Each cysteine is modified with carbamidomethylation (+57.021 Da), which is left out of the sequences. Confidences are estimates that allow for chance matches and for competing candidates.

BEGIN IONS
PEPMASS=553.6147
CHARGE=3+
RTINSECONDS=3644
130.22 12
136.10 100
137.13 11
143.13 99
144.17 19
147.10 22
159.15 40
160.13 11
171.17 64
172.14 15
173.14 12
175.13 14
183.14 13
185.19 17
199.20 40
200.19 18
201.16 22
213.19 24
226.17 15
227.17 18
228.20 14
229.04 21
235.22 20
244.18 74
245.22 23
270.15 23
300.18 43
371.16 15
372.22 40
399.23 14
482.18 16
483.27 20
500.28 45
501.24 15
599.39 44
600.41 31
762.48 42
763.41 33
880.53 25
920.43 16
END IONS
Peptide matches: {"AVEVTGPDGAYVQGAPK": 0.99}
Modifications: none
Elemental formula: C73H115N19O25
Calculated mass: 1657.8312 Da
Mass error: -5.3 ppm
Intensity explained: 55%
Backbone bonds with an ion: 8 of 16
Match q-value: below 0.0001
Organism: Prymnesium parvum
Neutral mass: 1657.822 Da
Order not fixed by the main ion series: A1-V2, T5-A10, V12-Q13, G14-A15
Fragment assignments: {"147.10": "y1+", "244.18": "y2+", "372.22": "y4+", "599.39": "y6+", "762.48": "y7+", "171.17": "b2+", "300.18": "b3+", "399.23": "b4+", "226.17": "y2-H2O+", "227.17": "y2-NH3+", "143.13": "a2+", "483.27": "y5-NH3+ or b5-NH3+", "500.28": "y5+ or b5+", "136.10": "Y immonium"}

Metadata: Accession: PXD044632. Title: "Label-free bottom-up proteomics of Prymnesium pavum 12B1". Taxonomy: Prymnesium parvum. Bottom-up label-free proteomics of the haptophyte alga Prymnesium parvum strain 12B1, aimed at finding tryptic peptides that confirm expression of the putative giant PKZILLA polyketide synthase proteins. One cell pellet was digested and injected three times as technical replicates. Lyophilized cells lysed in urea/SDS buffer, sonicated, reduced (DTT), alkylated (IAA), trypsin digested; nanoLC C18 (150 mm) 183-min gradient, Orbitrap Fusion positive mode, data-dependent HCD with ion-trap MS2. Conditions of this sample: strain: 12B1; material: lyophilized cell pellet; extract: tryptic peptides (urea/SDS lysate). enzyme=trypsin. Instrument and fragmentation method: Orbitrap Fusion, HCD. Fragment m/z values are accurate only to about 0.5.